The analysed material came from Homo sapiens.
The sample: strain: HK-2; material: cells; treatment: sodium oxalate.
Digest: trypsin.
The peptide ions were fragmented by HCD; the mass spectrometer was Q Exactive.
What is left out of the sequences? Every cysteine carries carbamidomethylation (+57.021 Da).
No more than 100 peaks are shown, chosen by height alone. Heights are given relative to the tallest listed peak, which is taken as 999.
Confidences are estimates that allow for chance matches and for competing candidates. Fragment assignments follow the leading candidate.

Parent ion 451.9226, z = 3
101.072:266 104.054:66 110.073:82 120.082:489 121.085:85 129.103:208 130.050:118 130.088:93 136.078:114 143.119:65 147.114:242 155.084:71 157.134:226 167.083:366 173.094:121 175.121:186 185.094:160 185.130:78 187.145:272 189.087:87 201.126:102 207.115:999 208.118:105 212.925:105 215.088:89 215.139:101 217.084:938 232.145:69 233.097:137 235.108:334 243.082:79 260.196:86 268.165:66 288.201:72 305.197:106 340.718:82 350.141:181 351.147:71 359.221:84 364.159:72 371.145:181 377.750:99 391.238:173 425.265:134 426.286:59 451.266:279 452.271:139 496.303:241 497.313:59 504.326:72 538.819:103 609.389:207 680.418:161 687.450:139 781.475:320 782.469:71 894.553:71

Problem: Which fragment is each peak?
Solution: [(781.475, "y7"), (101.072, "immonium Q"), (496.303, "y4"), (609.389, "y5"), (175.121, "y1"), (371.145, "b3-18"), (391.238, "y7^2+"), (680.418, "y6"), (233.097, "a2"), (425.265, "y3"), (305.197, "y5^2+"), (538.819, "y10-17^2+"), (340.718, "y6^2+"), (110.073, "immonium H"), (243.082, "b2-18"), (288.201, "y2"), (894.553, "y8"), (104.054, "immonium M")]

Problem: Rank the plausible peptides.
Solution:
#1 EMQAITALAHLR (secure)

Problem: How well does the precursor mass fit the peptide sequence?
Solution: Against the calculated m/z of 451.9151, the error is +16.6 ppm.

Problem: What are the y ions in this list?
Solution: y1, y2, y3, y4, y5, y6, y7 and y8.